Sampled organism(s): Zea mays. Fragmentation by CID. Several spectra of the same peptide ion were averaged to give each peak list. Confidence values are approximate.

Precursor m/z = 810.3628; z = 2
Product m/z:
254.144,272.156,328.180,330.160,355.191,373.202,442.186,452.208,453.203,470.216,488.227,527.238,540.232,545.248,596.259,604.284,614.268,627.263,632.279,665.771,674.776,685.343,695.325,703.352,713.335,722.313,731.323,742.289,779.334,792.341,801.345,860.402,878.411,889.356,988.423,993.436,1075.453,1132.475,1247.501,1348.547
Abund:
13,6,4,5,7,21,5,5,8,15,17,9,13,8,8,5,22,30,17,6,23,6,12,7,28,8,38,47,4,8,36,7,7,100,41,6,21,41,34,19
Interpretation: GTLTDGSVFDSSYDR
Probability: 99%
Runners-up: -
Mods: none
Chemical formula: C68H102N18O28
Matched intensity: 92%
Residues the ladder does not order: G1-T2, Y13-R15
Assigned peaks:
453.203  y3
540.232  y4
627.263  y5
742.289  y6
889.356  y7
988.423  y8
1075.453  y9
1132.475  y10
1247.501  y11
1348.547  y12
674.776  y12(2+)
731.323  y13(2+)
272.156  b3
373.202  b4
488.227  b5
545.248  b6
632.279  b7
878.411  b9
993.436  b10
665.771  y12-18(2+)
722.313  y13-18(2+)
254.144  b3-18
355.191  b4-18
470.216  b5-18
527.238  b6-18
614.268  b7-18
713.335  b8-18
860.402  b9-18
604.284  a7
801.345  parent-18(2+)
330.160  internal-LTD